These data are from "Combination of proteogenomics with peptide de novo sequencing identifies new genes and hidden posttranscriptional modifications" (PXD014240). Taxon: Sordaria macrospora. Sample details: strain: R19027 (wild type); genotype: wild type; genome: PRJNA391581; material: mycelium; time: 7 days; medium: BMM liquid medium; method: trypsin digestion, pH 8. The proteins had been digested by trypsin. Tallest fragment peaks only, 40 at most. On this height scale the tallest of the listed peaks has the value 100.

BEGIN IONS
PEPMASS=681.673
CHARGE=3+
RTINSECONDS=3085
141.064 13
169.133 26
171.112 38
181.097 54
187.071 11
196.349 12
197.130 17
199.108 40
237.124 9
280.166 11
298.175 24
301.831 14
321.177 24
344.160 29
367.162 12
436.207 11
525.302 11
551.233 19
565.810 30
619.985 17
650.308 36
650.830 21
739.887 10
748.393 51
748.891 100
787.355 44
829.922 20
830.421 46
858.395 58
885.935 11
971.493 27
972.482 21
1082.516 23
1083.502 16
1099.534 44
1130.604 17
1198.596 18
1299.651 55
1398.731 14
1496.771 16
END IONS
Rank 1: ADPTYPVTVQLAHVDDSSK [very strong]
Modified residues: none; Molecular formula: C89H139N23O32; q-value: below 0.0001; Organism: Sordaria macrospora; Measured neutral mass: 2041.997 Da
Labelled peaks:
* 858.395 = y8
* 1299.651 = y12
* 181.097 = internal PT-H2O
* 748.393 = y14^2+
* 1099.534 = y10
* 787.355 = y7
* 199.108 = internal PT
* 171.112 = internal PT-CO
* 650.308 = y6
* 971.493 = y9
* 169.133 = internal PV-CO
* 298.175 = internal PVT
* 321.177 = y3
* 1082.516 = y10-NH3
* 829.922 = y15^2+
* 551.233 = y5
* 1198.596 = y11
* 197.130 = internal PV
* 1398.731 = y13
* 367.162 = b4-H2O
* 187.071 = b2
* 436.207 = y4
* 525.302 = internal PVTVQ
* 280.166 = internal PVT-H2O
* 739.887 = y14-NH3^2+